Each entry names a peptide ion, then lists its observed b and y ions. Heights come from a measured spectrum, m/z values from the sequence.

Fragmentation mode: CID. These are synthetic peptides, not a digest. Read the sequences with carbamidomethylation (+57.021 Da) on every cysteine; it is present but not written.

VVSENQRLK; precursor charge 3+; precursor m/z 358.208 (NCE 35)
130.602   10% <y(2)²⁺>
147.113   10% <y(1)>
199.144   10% <b(2)>
260.197   32% <y(2)>
329.703   3% <y(5)²⁺>
407.214   45% <b(7)²⁺>
415.219   5% <b(4)>
416.298   3% <y(3)>
437.741   100% <y(7)²⁺>
463.756   20% <b(8)²⁺>
487.275   20% <y(8)²⁺>

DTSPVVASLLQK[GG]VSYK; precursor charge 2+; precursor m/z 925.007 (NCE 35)
310.176   9% <y(2)>
397.208   46% <y(3)>
401.167   3% <b(4)>
496.277   21% <y(4)>
500.235   9% <b(5)>
599.304   17% <b(6)>
625.859   3% <y(10)²⁺>
670.341   15% <b(7)>
675.393   6% <y(11)²⁺>
677.372   1% <b(12)²⁺>
724.927   2% <y(12)²⁺>
738.414   42% <y(5)>
757.373   6% <b(8)>
770.422   2% <b(14)²⁺>
773.454   68% <y(13)²⁺>
816.970   23% <y(14)²⁺>
851.954   18% <b(15)²⁺>
866.473   52% <y(6)>
867.493   61% <y(15)²⁺>
870.457   14% <b(9)>
979.557   63% <y(7)>
983.541   13% <b(10)>
1092.641   26% <y(8)>
1111.599   8% <b(11)>
1179.673   85% <y(9)>
1250.710   100% <y(10)>
1349.779   34% <y(11)>
1353.737   8% <b(12)>
1448.847   4% <y(12)>
1452.806   26% <b(13)>
1539.838   7% <b(14)>
1545.900   6% <y(13)>
1702.901   5% <b(15)>

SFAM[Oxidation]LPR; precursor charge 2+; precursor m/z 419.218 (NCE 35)
175.119   2% <y(1)>
235.108   31% <b(2)>
272.172   16% <y(2)>
302.168   21% <y(5)²⁺>
306.145   8% <b(3)>
375.702   8% <y(6)²⁺>
385.256   13% <y(3)>
453.180   7% <b(4)>
532.291   18% <y(4)>
566.264   8% <b(5)>
603.328   100% <y(5)>
663.317   1% <b(6)>

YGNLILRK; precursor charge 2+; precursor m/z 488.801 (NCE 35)
147.113   5% <y(1)>
221.092   12% <b(2)>
303.214   19% <y(2)>
321.737   4% <y(5)²⁺>
335.135   47% <b(3)>
378.758   45% <y(6)²⁺>
407.269   57% <y(7)²⁺>
415.748   3% <b(7)²⁺>
416.298   70% <y(3)>
448.219   22% <b(4)>
529.382   100% <y(4)>
561.303   9% <b(5)>
642.466   35% <y(5)>
674.387   2% <b(6)>
756.509   16% <y(6)>
813.531   14% <y(7)>
830.488   20% <b(7)>

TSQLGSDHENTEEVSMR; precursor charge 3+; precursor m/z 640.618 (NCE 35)
306.159   1% <y(2)>
311.155   2% <y(5)²⁺>
317.146   6% <b(3)>
393.191   10% <y(3)>
426.200   1% <y(7)²⁺>
430.230   11% <b(4)>
483.221   2% <y(8)²⁺>
487.251   2% <b(5)>
492.260   10% <y(4)>
535.231   6% <b(10)²⁺>
547.743   2% <y(9)²⁺>
574.283   2% <b(6)>
585.755   2% <b(11)²⁺>
616.272   85% <y(10)²⁺>
621.302   18% <y(5)>
650.276   2% <b(12)²⁺>
673.786   4% <y(11)²⁺>
714.797   10% <b(13)²⁺>
717.302   71% <y(12)²⁺>
745.812   100% <y(13)²⁺>
750.345   8% <y(6)>
764.332   4% <b(14)²⁺>
802.354   66% <y(14)²⁺>
807.848   2% <b(15)²⁺>
851.393   4% <y(7)>
866.384   37% <y(15)²⁺>
909.900   5% <y(16)²⁺>
965.436   2% <y(8)>
1069.454   1% <b(10)>

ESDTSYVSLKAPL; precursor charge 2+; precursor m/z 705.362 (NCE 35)
229.155   47% <y(2)>
300.192   22% <y(3)>
428.287   36% <y(4)>
433.157   2% <b(4)>
520.189   5% <b(5)>
539.811   14% <y(10)²⁺>
541.371   14% <y(5)>
591.288   8% <b(11)²⁺>
597.324   7% <y(11)²⁺>
628.403   57% <y(6)>
639.814   85% <b(12)²⁺>
640.840   30% <y(12)²⁺>
683.252   29% <b(6)>
727.471   21% <y(7)>
782.320   22% <b(7)>
869.352   7% <b(8)>
890.535   13% <y(8)>
977.567   8% <y(9)>
982.436   23% <b(9)>
1078.614   4% <y(10)>
1110.531   26% <b(10)>
1181.568   100% <b(11)>
1193.641   3% <y(11)>

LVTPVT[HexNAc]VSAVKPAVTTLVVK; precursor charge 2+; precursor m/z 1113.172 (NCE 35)
345.250   4% <y(3)>
411.260   1% <b(4)>
458.334   3% <y(4)>
510.329   3% <b(5)>
559.381   2% <y(5)>
577.879   2% <y(11)²⁺>
660.429   8% <y(6)>
783.461   2% <b(14)²⁺>
814.456   3% <b(6)>
830.535   3% <y(8)>
858.511   6% <y(15)²⁺>
884.509   2% <b(16)²⁺>
913.524   4% <b(7)>
927.587   100% <y(9)>
941.051   4% <b(17)²⁺>
956.572   77% <y(17)²⁺>
990.585   8% <b(18)²⁺>
1000.556   2% <b(8)>
1007.096   38% <y(18)²⁺>
1040.119   4% <b(19)²⁺>
1055.682   73% <y(10)>
1056.630   19% <y(19)²⁺>
1154.751   46% <y(11)>
1225.788   20% <y(12)>
1312.820   71% <y(13)>
1411.888   16% <y(14)>
1565.915   1% <b(14)>
1716.015   2% <y(15)>
1912.136   4% <y(17)>

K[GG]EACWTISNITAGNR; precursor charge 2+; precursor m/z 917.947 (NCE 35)
346.183   13% <y(3)>
372.188   9% <b(2)>
417.220   14% <y(4)>
443.225   13% <b(3)>
502.237   1% <b(7)²⁺>
518.268   45% <y(5)>
545.753   1% <b(8)²⁺>
603.255   12% <b(4)>
631.352   16% <y(6)>
696.838   7% <y(12)²⁺>
732.357   2% <y(13)²⁺>
745.395   21% <y(7)>
773.870   1% <b(13)²⁺>
789.335   30% <b(5)>
796.878   2% <y(14)²⁺>
832.427   100% <y(8)>
890.383   23% <b(6)>
945.511   32% <y(9)>
1003.467   44% <b(7)>
1046.559   47% <y(10)>
1090.499   10% <b(8)>
1204.542   8% <b(9)>
1232.638   33% <y(11)>
1317.626   35% <b(10)>
1392.669   26% <y(12)>
1418.673   11% <b(11)>
1463.706   35% <y(13)>
1489.710   16% <b(12)>
1546.732   2% <b(13)>
1592.749   2% <y(14)>
1660.775   5% <b(14)>

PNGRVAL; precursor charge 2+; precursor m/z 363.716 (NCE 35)
132.102   15% <y(1)>
203.139   8% <y(2)>
212.103   33% <b(2)>
213.116   7% <b(4)²⁺>
262.651   7% <b(5)²⁺>
269.124   1% <b(3)>
298.169   67% <b(6)²⁺>
302.207   1% <y(3)>
425.226   5% <b(4)>
458.309   3% <y(4)>
515.330   100% <y(5)>
524.294   9% <b(5)>
595.331   28% <b(6)>
629.373   99% <y(6)>